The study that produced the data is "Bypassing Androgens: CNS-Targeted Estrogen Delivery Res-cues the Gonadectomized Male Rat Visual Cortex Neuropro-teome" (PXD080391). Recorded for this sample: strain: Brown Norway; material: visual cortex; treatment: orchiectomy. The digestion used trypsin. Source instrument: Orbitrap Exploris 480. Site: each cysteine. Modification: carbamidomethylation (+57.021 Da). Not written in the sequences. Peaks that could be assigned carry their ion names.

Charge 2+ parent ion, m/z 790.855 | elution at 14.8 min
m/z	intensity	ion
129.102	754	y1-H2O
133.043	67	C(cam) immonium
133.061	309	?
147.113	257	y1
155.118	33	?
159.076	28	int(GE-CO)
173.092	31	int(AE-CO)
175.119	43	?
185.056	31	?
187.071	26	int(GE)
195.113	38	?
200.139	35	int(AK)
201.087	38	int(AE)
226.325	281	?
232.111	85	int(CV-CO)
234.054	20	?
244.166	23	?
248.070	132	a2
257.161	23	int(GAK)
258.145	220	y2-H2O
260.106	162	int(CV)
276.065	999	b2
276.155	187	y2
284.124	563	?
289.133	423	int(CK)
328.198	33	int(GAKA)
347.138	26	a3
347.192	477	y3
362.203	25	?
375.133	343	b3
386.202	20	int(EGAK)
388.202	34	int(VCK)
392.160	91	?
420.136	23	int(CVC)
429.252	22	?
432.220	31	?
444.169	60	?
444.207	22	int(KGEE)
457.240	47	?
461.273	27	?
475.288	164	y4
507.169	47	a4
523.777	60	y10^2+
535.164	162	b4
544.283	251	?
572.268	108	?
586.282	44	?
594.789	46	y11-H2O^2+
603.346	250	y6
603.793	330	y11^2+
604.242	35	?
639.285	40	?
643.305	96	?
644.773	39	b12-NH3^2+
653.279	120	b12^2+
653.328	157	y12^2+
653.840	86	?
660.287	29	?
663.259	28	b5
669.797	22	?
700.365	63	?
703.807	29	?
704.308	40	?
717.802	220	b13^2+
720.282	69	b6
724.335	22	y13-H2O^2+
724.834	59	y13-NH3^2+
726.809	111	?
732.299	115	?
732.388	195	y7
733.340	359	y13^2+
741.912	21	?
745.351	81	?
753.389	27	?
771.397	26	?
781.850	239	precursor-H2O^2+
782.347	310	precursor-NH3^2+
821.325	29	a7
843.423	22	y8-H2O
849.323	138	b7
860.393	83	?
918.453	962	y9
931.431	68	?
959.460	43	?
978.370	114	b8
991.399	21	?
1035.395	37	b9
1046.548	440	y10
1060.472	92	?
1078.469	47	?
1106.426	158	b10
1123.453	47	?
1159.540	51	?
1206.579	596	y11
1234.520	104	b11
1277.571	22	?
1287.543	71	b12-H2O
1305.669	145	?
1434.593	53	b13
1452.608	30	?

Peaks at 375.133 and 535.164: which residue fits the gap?
The match is cysteine (C) with carbamidomethylation: gap 160.031, residue mass 160.031.

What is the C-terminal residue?
Lysine, i.e. K.

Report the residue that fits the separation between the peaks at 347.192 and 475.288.
The match is lysine (K): gap 128.096, residue mass 128.095.

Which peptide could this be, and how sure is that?
DCVCKGEEGAKAEK, 99%

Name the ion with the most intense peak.
Peak at m/z 276.065, assigned b2: the first 2 residues (DC), charge 1+.

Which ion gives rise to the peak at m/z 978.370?
You are looking at b8 at m/z 978.370, which corresponds to the first 8 residues (DCVCKGEE), charge 1+.

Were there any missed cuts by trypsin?
Yes, 2: after K5 and K11.